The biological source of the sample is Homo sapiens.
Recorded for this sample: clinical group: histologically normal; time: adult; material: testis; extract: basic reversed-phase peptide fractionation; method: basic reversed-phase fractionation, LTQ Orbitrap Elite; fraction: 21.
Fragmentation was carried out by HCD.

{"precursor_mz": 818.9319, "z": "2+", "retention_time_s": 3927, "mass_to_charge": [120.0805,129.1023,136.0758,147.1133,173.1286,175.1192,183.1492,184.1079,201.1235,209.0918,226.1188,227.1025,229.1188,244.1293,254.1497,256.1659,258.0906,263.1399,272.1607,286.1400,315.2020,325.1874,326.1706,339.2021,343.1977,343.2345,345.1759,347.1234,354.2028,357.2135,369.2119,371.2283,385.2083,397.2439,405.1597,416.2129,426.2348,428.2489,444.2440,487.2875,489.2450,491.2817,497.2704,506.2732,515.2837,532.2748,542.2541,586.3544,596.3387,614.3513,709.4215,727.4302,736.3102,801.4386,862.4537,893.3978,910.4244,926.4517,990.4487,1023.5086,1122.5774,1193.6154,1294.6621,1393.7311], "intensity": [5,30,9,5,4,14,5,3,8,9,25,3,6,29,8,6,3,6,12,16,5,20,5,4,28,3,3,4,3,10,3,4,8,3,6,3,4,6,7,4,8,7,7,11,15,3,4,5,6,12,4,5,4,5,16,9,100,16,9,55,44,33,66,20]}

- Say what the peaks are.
  120.0805 imm(F); 136.0758 imm(Y); 173.1286 VT-CO internal; 175.1192 y1; 201.1235 VT internal; 254.1497 VTA-H2O internal; 258.0906 PC[+57.0215] internal; 272.1607 VTA internal; 371.2283 VTAV internal; 405.1597 PC[+57.0215]F internal; 489.2450 y4-NH3; 506.2732 y4; 736.3102 PC[+57.0215]FPYA internal; 893.3978 y7-NH3; 910.4244 y7; 1023.5086 y8; 1122.5774 y9; 1193.6154 y10; 1294.6621 y11; 1393.7311 y12

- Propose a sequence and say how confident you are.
    SRVTAVIPC[+57.0215]FPYAR (prob. 0.90)

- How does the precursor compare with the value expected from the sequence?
  The calculated m/z equals 818.9350; accordingly, the error equals -3.8 ppm.

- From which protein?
  Ribose-phosphate pyrophosphokinase 1 (PRPS1, P60891), residues 83 to 96 (other genes whose proteins hold it: 2).